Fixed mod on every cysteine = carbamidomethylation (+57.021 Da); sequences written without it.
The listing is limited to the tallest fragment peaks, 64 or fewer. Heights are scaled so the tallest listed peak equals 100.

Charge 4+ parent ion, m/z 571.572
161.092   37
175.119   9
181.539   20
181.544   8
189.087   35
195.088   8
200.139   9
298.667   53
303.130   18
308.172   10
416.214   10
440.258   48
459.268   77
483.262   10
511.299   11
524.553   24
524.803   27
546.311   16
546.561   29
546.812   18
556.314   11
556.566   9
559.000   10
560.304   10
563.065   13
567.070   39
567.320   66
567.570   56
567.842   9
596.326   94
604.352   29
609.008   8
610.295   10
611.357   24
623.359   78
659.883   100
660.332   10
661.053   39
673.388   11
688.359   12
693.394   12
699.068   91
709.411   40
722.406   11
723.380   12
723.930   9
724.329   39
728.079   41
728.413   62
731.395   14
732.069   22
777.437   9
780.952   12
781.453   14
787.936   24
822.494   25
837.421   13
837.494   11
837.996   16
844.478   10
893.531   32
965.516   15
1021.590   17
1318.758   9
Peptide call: TSNLGHLNKPSIQALIHGLNR
Reliability: almost certain, 99%
Close rivals: -
PTMs: none | Calculated mass: 2282.2607 Da | Explained intensity: 87% | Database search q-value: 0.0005 | Protein's organism: Homo sapiens | Observed mass: 2282.259 Da | Specificity: one end was not made by the enzyme
Ions assigned: 161.092 [a2] | 175.119 [y1] | 189.087 [b2] | 195.088 [GH internal] | 298.667 [y5++] | 303.130 [b3] | 308.172 [LGH internal] | 416.214 [b4] | 440.258 [y12+++] | 459.268 [y4] | 483.262 [b9++] | 511.299 [y9++] | 524.553 [y19++++] | 524.803 [y19++++ M+1] | 546.311 [y20++++] | 546.561 [y20++++ M+1] | 546.812 [y20++++ M+2] | 567.070 [parent-H2O++++] | 567.320 [parent-NH3++++] | 567.570 [parent-NH3++++ M+1] | 567.842 [y10++] | 596.326 [y5] | 604.352 [y16+++] | 609.008 [b17+++] | 610.295 [b6] | 611.357 [y11++] | 623.359 [y17+++] | 659.883 [y12++] | 661.053 [y18+++] | 699.068 [y19+++] | 709.411 [y6] | 723.380 [b7] | 723.930 [y13++] | 728.079 [y20+++] | 728.413 [y20+++ M+1] | 731.395 [b14++] | 780.952 [y14++] | 781.453 [y14++ M+1] | 787.936 [b15++] | 822.494 [y7] | 837.421 [b8] | 837.494 [y15++] | 837.996 [y15++ M+1] | 844.478 [b16++] | 893.531 [y8] | 965.516 [b9] | 1021.590 [y9] | 1318.758 [y12]

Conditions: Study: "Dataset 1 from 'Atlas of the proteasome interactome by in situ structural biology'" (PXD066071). The sample derives from Homo sapiens. Recorded for this sample: treatment: in situ SDA crosslinking with UV; fraction: SEC fraction 8. The digest was prepared with trypsin. Acquisition instrument: Orbitrap Eclipse.